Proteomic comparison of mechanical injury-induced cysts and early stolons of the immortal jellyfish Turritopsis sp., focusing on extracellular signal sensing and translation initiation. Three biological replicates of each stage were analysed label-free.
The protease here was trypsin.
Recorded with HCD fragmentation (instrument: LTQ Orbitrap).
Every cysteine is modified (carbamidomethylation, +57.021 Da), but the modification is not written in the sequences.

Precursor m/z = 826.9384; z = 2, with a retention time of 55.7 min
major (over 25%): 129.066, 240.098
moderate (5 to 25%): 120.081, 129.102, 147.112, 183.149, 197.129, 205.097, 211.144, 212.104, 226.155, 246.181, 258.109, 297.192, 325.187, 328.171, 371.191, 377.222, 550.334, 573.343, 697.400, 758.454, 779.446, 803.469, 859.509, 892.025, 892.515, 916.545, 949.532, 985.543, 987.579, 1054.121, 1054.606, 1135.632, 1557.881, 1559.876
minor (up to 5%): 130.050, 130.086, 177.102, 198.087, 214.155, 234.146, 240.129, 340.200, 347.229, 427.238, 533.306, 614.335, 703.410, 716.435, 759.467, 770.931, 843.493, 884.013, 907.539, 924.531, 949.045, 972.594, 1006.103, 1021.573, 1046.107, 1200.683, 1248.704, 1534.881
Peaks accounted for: 120.081 imm F; 129.102 y1-H2O; 130.086 y1-NH3; 147.112 y1; 177.102 a2; 205.097 b2; 234.146 y2; 347.229 y3; 716.435 y8; 803.469 y9; 916.545 y10; 987.579 y11; 1248.704 y13
Proposed peptide: GFAENFALSGAAAVISK
Certainty: fairly confident, 90%
Not ruled out: none close
Formula: C75H117N19O23
Theoretical neutral mass: 1651.8570 Da
Error: +3.2 ppm
Share of listed intensity explained: 15%
Bond coverage: 9 of 16
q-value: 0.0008
Precursor neutral mass: 1651.862 Da
Termini: one end was not made by the enzyme